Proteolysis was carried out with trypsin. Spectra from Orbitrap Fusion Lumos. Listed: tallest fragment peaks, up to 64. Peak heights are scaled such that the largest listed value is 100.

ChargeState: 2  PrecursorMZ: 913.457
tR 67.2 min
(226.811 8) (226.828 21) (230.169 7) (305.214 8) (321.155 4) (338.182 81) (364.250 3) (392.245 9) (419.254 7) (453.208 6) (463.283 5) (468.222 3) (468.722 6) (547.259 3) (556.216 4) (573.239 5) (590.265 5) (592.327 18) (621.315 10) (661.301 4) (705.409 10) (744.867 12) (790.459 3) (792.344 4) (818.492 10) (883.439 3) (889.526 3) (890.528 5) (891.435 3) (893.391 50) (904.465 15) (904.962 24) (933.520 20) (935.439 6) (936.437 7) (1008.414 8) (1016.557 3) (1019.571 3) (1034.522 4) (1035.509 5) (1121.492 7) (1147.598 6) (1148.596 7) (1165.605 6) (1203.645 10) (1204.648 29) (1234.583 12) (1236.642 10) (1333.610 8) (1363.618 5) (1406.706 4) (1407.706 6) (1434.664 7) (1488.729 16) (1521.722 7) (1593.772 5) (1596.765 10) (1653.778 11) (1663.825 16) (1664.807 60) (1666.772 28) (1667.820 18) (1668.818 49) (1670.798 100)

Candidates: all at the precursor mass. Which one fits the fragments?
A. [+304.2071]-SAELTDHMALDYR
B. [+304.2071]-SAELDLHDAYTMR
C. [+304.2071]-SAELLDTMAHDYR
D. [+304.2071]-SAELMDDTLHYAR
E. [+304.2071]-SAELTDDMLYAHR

C. A count of matched b and y ions gives 12 for A, 10 for B, 21 for C, 8 for D and 8 for E.

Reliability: very high, 99%
Fragment assignments: y_2 338.182; y_3 453.208; y_4 590.265; y_5 661.301; y_6 792.344; y_7 893.391; y_8 1008.414; y_9 1121.492; y_10 1234.583; y_11 1363.618; y_12 1434.664; b_1 392.245; b_2 463.283; b_3 592.327; b_4 705.409; b_5 818.492; b_6 933.520; b_8 1165.605; b_9 1236.642; b_11 1488.729; b_11^2 744.867; y_2-NH3 321.155; y_4-NH3 573.239; b_7-H2O 1016.557; b_8-H2O 1147.598; a_1 364.250; whole tag 305.214; b_8-H2O M+1 1148.596
Likely co-fragmented peptide: [+304.2071]-NSDGQEVLLNQFR (2+, m/z 912.48): b_3 621.315; y_6 790.459; y_7 889.526; b_6 935.439; y_10 1203.645